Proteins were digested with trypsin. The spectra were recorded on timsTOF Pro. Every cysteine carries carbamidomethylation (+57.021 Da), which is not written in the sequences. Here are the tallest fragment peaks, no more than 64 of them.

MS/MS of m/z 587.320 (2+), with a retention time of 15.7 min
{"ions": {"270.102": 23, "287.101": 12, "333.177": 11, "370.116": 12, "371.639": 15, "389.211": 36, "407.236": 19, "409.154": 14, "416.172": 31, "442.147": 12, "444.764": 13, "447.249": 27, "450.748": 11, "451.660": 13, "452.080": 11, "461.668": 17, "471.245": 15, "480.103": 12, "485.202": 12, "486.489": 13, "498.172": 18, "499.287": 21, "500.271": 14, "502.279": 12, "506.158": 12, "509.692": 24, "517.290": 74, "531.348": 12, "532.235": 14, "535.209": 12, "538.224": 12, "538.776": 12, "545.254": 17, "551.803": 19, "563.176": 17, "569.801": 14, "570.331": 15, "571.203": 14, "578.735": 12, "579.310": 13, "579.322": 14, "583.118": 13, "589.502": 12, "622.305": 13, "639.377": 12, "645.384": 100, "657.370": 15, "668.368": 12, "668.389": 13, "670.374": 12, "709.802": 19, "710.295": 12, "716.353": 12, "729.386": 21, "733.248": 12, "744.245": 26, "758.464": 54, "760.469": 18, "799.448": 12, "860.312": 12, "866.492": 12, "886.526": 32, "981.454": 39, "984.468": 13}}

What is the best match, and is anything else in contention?
ASEQLKALGEK
P(correct): 99%

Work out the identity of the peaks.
[(270.102, "b(3)-H2O"), (333.177, "y(3)"), (416.172, "b(4)"), (499.287, "y(5)-H2O"), (500.271, "y(5)-NH3"), (517.290, "y(5)"), (551.803, "y(10)²⁺"), (645.384, "y(6)"), (758.464, "y(7)"), (886.526, "y(8)")]

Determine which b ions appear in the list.
b4.

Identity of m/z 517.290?
m/z 517.290 is due to y(5), that is, the last 5 residues (ALGEK), charge 1+.